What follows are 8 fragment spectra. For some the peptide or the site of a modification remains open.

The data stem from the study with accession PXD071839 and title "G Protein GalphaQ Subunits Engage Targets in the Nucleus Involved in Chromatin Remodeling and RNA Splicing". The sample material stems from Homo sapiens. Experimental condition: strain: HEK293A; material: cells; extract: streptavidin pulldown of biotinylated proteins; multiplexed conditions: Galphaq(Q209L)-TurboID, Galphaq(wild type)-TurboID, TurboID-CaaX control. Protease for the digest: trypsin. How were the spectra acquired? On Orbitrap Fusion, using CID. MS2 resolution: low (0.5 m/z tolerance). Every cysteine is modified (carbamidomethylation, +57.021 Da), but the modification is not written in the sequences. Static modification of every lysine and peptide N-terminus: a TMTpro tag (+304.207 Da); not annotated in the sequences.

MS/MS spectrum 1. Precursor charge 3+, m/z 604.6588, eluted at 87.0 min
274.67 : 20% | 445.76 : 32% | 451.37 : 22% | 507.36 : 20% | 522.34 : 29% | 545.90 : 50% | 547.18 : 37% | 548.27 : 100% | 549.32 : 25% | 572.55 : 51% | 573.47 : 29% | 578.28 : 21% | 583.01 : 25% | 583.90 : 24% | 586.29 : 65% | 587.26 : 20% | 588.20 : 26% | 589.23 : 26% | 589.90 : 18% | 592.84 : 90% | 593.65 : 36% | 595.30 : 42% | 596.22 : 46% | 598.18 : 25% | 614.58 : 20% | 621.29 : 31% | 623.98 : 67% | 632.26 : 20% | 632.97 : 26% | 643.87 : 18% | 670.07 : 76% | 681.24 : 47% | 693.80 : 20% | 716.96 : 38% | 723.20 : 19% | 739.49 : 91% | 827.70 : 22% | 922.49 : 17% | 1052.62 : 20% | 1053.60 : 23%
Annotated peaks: y2 (548.27), b9-H2O 2+ (623.98), b7 2+ (545.90), b10 2+ (681.24), y6 2+ (445.76), b9 2+ (632.97), y2 iso1 (549.32), y1 (451.37), b2 (578.28), y2 2+ (274.67), b5 (922.49)
Rank 1: LCPSCPASSPK (fair)

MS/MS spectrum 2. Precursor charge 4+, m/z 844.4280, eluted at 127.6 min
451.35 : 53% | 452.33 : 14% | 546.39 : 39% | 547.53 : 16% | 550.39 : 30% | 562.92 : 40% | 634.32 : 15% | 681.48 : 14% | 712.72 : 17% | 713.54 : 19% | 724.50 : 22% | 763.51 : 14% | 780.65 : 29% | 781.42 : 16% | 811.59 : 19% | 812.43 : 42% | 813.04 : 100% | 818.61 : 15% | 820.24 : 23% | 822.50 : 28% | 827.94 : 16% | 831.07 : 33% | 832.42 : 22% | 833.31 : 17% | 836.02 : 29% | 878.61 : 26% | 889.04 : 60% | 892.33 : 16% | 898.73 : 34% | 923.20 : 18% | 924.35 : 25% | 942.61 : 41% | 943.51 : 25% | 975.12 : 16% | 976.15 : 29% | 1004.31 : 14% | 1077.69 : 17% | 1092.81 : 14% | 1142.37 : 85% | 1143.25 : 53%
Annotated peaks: -
Rank 1: unassigned

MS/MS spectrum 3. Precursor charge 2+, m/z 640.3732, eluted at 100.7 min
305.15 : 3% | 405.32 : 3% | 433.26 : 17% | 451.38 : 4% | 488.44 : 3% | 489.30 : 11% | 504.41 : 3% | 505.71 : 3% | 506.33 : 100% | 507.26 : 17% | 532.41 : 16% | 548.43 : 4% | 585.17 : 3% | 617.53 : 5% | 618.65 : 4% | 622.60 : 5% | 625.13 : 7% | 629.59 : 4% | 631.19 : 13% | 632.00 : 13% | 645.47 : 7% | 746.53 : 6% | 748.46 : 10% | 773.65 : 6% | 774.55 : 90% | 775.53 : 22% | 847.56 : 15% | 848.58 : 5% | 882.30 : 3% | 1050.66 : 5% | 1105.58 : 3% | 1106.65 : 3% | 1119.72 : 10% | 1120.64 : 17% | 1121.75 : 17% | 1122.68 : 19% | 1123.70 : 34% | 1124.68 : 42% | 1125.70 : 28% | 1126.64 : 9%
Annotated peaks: y4 (506.33), b4 (774.55), b4 iso1 (775.53), y4 iso1 (507.26), b1 (433.26), b2 (532.41), y7 (847.56), parent-H2O 2+ (631.19), y4-NH3 (489.30), y6 (748.46), b3 (645.47), a4 (746.53), y7 iso1 (848.58), a3 (617.53), b7 (1105.58), a1 (405.32), y4-H2O (488.44), y2-NH3 (305.15), a2 (504.41)
Rank 1: QVLEPSFR (good)

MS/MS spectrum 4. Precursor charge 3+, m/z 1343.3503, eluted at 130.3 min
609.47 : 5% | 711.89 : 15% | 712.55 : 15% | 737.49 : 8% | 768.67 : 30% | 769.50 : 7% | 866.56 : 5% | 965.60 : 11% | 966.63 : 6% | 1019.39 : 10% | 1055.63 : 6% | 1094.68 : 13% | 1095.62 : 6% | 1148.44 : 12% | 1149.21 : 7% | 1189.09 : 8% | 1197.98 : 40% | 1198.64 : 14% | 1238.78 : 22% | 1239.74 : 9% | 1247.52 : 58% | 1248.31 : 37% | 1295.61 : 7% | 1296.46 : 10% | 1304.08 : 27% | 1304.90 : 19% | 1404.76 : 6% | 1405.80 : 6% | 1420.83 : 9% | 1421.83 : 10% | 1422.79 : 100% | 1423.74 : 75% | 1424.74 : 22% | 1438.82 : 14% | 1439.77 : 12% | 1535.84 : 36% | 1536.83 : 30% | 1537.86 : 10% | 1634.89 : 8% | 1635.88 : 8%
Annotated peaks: y12 (1422.79), y12 iso1 (1423.74), b20 2+ (1247.52), b19 2+ (1197.98), y13 (1535.84), y13 2+ (768.67), y13 iso1 (1536.83), b21 2+ (1304.08), y12 2+ (711.89), b11 (1438.82), b7 (1094.68), b18 2+ (1148.44), b11 iso1 (1439.77), b6 (965.60), b11-NH3 (1421.83), b16 2+ (1019.39), b11-H2O (1420.83), y14 (1634.89), y14 iso1 (1635.88), y22 2+ (1295.61), y12-H2O (1404.76), b7 iso1 (1095.62), b6 iso1 (966.63), b5 (866.56), y3 (609.47)
Rank 1: TMTVEVEGSTVNDQQLEEVVLPSEEEGGGAGTK (good)

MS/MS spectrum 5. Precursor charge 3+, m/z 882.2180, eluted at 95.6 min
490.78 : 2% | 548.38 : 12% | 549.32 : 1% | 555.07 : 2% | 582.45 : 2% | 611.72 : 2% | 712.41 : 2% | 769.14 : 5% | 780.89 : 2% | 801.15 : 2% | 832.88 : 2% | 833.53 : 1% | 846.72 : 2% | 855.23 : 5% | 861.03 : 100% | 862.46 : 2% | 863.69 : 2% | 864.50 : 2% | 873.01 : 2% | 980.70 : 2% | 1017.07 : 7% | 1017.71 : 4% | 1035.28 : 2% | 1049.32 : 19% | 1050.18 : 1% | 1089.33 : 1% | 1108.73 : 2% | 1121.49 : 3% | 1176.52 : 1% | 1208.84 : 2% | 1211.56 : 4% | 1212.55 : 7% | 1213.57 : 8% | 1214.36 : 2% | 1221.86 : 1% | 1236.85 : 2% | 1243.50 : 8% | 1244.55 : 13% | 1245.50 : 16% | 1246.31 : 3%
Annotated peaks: b10 2+ (1049.32), y2 (548.38), b8 2+ (769.14), b4-NH3 (1017.71), y11 2+ (1121.49), y3 (980.70), y2 iso1 (549.32)
Rank 1: VKTPEM(ox)IIQKPK (firm)

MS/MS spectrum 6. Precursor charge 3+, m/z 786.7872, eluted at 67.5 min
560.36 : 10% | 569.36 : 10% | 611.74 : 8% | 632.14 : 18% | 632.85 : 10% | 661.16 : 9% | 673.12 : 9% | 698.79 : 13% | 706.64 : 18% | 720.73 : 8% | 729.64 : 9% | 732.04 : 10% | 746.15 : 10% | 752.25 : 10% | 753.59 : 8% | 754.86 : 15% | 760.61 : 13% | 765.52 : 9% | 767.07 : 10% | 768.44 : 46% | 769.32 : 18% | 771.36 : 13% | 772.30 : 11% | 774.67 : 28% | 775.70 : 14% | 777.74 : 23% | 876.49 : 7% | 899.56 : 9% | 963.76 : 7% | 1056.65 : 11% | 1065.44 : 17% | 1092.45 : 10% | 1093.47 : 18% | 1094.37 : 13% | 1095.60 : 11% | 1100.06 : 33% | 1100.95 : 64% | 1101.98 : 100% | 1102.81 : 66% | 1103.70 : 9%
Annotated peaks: b8 2+ (754.86), y7 2+ (569.36), b5 2+ (611.74), b10 2+ (876.49)
Rank 1: KQLNEASEENRK (tentative)

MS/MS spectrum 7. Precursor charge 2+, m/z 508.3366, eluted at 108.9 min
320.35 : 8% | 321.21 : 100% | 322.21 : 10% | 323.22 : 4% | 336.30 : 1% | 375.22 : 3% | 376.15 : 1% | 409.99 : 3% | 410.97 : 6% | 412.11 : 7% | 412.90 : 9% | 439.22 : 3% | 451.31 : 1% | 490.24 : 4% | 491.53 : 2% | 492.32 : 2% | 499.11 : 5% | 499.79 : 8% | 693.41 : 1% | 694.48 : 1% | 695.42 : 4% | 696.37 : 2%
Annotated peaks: -
Rank 1: unknown

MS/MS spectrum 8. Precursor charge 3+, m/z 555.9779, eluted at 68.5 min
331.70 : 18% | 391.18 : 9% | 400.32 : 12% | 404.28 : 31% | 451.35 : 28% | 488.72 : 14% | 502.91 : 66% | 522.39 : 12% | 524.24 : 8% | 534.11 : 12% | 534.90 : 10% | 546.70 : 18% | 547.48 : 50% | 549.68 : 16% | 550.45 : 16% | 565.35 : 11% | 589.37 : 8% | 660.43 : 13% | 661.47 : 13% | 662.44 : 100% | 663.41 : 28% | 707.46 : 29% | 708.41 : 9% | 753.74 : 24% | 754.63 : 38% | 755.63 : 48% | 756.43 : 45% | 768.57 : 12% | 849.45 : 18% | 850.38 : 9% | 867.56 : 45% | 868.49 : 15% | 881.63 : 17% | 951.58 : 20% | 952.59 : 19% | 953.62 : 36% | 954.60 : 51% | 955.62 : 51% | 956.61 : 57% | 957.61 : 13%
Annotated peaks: y3 (662.44), b7 2+ (502.91), y2-H2O (547.48), b6 (867.56), y1 (451.35), b6-H2O (849.45), y3 2+ (331.70), b6 iso1 (868.49), b5 (768.57), y4 2+ (400.32), y2 (565.35), b6-H2O iso1 (850.38)
Rank 1: SMSASVHPNK (good)